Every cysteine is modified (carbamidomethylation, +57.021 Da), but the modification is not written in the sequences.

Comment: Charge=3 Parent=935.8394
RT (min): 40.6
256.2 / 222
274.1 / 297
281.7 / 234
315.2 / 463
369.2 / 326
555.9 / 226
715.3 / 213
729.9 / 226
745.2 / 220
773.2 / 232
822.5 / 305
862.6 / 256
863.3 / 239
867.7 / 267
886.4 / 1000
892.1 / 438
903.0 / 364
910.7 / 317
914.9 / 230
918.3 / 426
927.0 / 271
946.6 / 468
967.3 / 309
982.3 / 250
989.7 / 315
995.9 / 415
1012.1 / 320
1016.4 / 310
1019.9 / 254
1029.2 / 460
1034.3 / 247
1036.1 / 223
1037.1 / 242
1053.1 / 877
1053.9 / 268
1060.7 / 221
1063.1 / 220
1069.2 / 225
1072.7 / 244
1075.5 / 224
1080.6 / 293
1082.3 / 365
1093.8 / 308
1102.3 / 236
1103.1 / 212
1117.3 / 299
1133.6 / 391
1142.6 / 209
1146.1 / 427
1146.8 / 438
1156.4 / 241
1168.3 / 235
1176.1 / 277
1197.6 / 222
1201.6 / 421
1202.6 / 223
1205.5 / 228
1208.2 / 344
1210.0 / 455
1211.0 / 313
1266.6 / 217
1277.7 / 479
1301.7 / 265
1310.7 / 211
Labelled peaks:
y5(2+) 281.7
y8 886.4
y11 1277.7
y16(2+) 903.0
y17(2+) 946.6
y18(2+) 995.9
y19(2+) 1053.1
y21(2+) 1146.1
y22(2+) 1210.0
y23(2+) 1266.6
b2 274.1
b13(2+) 715.3
b15(2+) 822.5
b2-18 256.2
Interpretation: WSLQSVNVSDISLVDYIPVKEKSAK
Assignment confidence: firm, 99%
Modified residues: none; Chemical formula: C127H205N31O40; Precursor mass error: +0.1 ppm; Explained intensity: 30%

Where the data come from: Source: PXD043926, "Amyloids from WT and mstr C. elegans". Taxonomy: Caenorhabditis elegans. The proteins were cleaved with trypsin. Recorded with HCD fragmentation (instrument: Orbitrap Fusion Lumos). Low-resolution MS/MS; allow 0.5 m/z on fragment masses.